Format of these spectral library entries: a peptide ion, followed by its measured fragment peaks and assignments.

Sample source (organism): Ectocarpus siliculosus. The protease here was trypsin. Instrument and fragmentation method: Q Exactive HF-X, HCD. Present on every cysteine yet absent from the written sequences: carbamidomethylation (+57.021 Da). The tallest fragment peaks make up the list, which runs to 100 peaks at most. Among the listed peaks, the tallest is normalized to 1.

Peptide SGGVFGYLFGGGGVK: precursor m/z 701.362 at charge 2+
101.072; 0.08
104.053; 0.06
119.082; 0.05
120.081; 0.18 "F immonium"
129.103; 0.49 "y1-H2O"
130.087; 0.13 "y1-NH3"
136.076; 0.08 "Y immonium"
141.066; 0.11
145.061; 0.04 "b2"
145.097; 0.07
147.113; 0.22 "y1"
155.081; 0.04
158.093; 0.07
169.061; 0.15
169.134; 0.09
173.092; 0.08
173.129; 0.13
175.119; 0.05
183.114; 0.04
185.129; 0.04
186.088; 1.00
186.124; 0.20
197.129; 0.15
200.139; 0.06
201.124; 0.09
202.083; 0.21 "b3"
202.107; 0.03
212.104; 0.04
217.137; 0.04
219.080; 0.04
228.135; 0.06
230.114; 0.13
243.134; 0.04
245.131; 0.03
254.150; 0.07
256.130; 0.06
257.160; 0.08
260.197; 0.11
270.145; 0.06
271.177; 0.10
273.156; 0.21 "a4"
283.141; 0.04 "b4-H2O"
296.197; 0.10
299.172; 0.29
301.151; 0.11 "b4"
312.155; 0.03
325.186; 0.05
330.112; 0.04
330.166; 0.06
348.122; 0.03
353.181; 0.05
370.207; 0.10
379.234; 0.04
391.240; 0.04
417.246; 0.03 "y5"
420.224; 0.03
427.230; 0.03
443.195; 0.04
453.282; 0.05
461.205; 0.05
467.281; 0.03
468.278; 0.03
474.270; 0.10 "y6"
478.270; 0.18
481.244; 0.05
481.314; 0.04
502.234; 0.03
552.351; 0.08
553.331; 0.05
555.327; 0.04
582.357; 0.03
589.296; 0.04
592.246; 0.03
607.311; 0.15
621.336; 0.14 "y7"
635.386; 0.06
653.399; 0.07
706.423; 0.03
720.399; 0.22
734.422; 0.11 "y8"
745.429; 0.04
751.453; 0.07
752.446; 0.04
807.469; 0.04
850.520; 0.07
851.431; 0.23
897.486; 0.04 "y9"
945.549; 0.06
951.564; 0.04
954.508; 0.17 "y10"
956.496; 0.04
962.473; 0.08
963.458; 0.03
979.495; 0.08
1016.587; 0.08
1022.596; 0.03
1080.547; 0.11
1101.573; 0.16 "y11"
1151.582; 0.06
1252.633; 0.08
Est. probability: 99%

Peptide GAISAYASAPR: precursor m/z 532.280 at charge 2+
74.061; 0.12
84.045; 0.05
84.081; 0.14
86.097; 1.00 "L/I immonium"
101.071; 0.25 "a2"
102.055; 0.06
110.072; 0.06
115.087; 0.04
120.081; 0.10
129.066; 0.09 "b2"
129.103; 0.32
130.087; 0.08
131.081; 0.04
136.076; 0.14 "Y immonium"
143.118; 0.06
145.097; 0.07
147.113; 0.24
155.081; 0.04
159.076; 0.05
159.113; 0.10
169.097; 0.04
171.113; 0.06
171.149; 0.06
173.093; 0.12
173.129; 0.18
175.120; 0.11 "y1"
183.112; 0.05
185.165; 0.06
186.088; 0.05
186.124; 0.04
187.108; 0.07
195.077; 0.10
197.127; 0.05
199.145; 0.19
199.180; 0.03
201.088; 0.09
201.123; 0.23
204.135; 0.26
213.087; 0.21
215.482; 0.05
215.509; 0.03
216.098; 0.03
216.135; 0.03
218.150; 0.04
230.150; 0.04
231.098; 0.05
233.131; 0.07
234.145; 0.26
238.119; 0.10
242.150; 0.14 "b3"
254.150; 0.04
255.146; 0.11 "y2-NH3"
266.113; 0.08
268.166; 0.05
269.124; 0.13
272.169; 0.09 "y2"
281.157; 0.03
284.124; 0.11
287.136; 0.06
294.149; 0.11
298.212; 0.04
299.215; 0.05
302.134; 0.14
311.172; 0.07 "b4-H2O"
314.182; 0.15
315.166; 0.24
329.182; 0.17 "b4"
332.193; 0.33
333.213; 0.18
334.216; 0.23
343.207; 0.07 "y3"
369.715; 0.04
382.209; 0.05 "b5-H2O"
386.202; 0.05
386.248; 0.03
393.217; 0.04
395.154; 0.05
430.241; 0.18 "y4"
431.176; 0.05
432.185; 0.04
433.286; 0.03
445.278; 0.04
475.757; 0.05
497.310; 0.09
501.278; 0.26 "y5"
515.287; 0.05
523.764; 0.03 "precursor-NH3^2"
561.306; 0.21
568.344; 0.04
570.299; 0.03
632.343; 0.11
664.342; 0.41 "y6"
684.349; 0.04
697.383; 0.04
703.378; 0.05
735.379; 0.23 "y7"
761.385; 0.07
802.436; 0.03
804.403; 0.03 "y8-H2O"
822.411; 0.49 "y8"
Est. probability: 99%

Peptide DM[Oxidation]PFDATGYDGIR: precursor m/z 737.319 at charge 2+
102.056; 0.04
107.490; 0.03
110.072; 0.03
120.081; 0.32 "F immonium"
123.117; 0.05
129.102; 0.08
130.087; 0.03
134.613; 0.04
134.724; 0.02
136.076; 0.15 "Y immonium"
147.113; 0.06
153.066; 0.02
154.050; 0.06
164.035; 0.04
165.102; 0.14
171.077; 0.32
173.129; 0.04
175.119; 0.18 "y1"
176.038; 0.06
181.061; 0.04
182.045; 1.00
186.088; 0.03
199.072; 0.12 "b2-CH4SO"
201.124; 0.02
202.107; 0.06
217.134; 0.50 "int PF-CO"
221.059; 0.10
221.129; 0.02
233.165; 0.11
245.059; 0.04 "b2-H2O"
245.128; 0.20 "int PF"
246.043; 0.31
259.108; 0.03
261.159; 0.04
263.070; 0.65 "b2"
276.135; 0.08
302.286; 0.03
308.107; 0.05
310.104; 0.03
330.180; 0.03
345.225; 0.49 "y3"
360.157; 0.39 "int PFD"
365.118; 0.03
423.197; 0.03
431.191; 0.11 "int PFDA"
460.252; 0.04 "y4"
463.211; 0.05
470.205; 0.02
479.197; 0.03 "a4"
485.287; 0.03
507.193; 0.03 "b4"
514.284; 0.10
532.241; 0.04 "int PFDAT"
540.264; 0.02
566.294; 0.03
571.321; 0.03
597.283; 0.10 "y11-H2O^2"
599.764; 0.04
606.289; 0.47 "y11^2"
613.344; 0.06
623.317; 0.06 "y5"
626.273; 0.06
629.265; 0.03
655.288; 0.04
680.336; 0.32 "y6"
687.809; 0.03
688.322; 0.03
689.374; 0.03
696.313; 0.05
705.317; 0.11 "precursor-CH4SO^2"
712.413; 0.06
725.329; 0.03
726.339; 0.04
766.371; 0.03
781.385; 0.37 "y7"
802.465; 0.03
813.443; 0.03
834.408; 0.02 "y8-H2O"
852.421; 0.47 "y8"
875.479; 0.06
886.418; 0.02
900.471; 0.03
919.431; 0.03
920.436; 0.04
921.439; 0.10
933.405; 0.04
949.434; 0.04 "y9-H2O"
950.419; 0.04 "y9-NH3"
959.504; 0.02
961.456; 0.03
967.449; 0.68 "y9"
1051.463; 0.03
1096.504; 0.03 "y10-H2O"
1114.517; 0.28 "y10"
1134.536; 0.04
1193.561; 0.05 "y11-H2O"
1194.542; 0.03 "y11-NH3"
1198.522; 0.04
1202.507; 0.02
1211.570; 0.94 "y11"
Est. probability: 99%